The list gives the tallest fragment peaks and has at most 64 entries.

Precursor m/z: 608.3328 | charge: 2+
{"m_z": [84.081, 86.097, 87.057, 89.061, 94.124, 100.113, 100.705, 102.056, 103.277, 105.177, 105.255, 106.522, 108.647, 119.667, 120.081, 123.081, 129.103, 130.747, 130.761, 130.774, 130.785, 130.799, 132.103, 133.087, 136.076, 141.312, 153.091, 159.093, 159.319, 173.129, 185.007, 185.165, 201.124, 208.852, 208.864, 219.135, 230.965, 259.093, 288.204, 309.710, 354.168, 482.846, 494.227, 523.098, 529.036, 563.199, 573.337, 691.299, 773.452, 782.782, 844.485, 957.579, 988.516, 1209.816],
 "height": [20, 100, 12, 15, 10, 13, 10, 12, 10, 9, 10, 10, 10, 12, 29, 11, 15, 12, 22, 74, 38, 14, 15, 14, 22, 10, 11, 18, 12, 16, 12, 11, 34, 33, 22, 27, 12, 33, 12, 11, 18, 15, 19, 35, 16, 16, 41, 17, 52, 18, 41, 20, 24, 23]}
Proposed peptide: EELASLGLDRL - very high, 99%
Chemical formula: C52H90N14O19 | Calculated monoisotopic mass: 1214.6507 Da | Intensity explained: 30% | Bond coverage: 6 of 10 | Protein match: Splicing factor 3A subunit 3 (SF3A3, Q12874) | Protein's organism: Homo sapiens
Fragment matches: 86.097 (immonium L/I); 102.056 (a1); 132.103 (y1); 259.093 (b2); 288.204 (y2); 354.168 (b3-H2O); 573.337 (y5); 773.452 (y7); 844.485 (y8); 957.579 (y9)

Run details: The specimen is from Homo sapiens. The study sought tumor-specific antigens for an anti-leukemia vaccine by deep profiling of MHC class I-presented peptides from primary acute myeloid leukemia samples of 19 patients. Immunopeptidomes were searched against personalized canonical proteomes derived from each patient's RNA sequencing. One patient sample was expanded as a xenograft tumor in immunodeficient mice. Sample conditions: material: leukemic blasts; clinical group: acute myeloid leukemia; extract: MHC class I peptides. The peptides were analyzed without enzymatic digestion. The spectra were recorded on Q Exactive HF.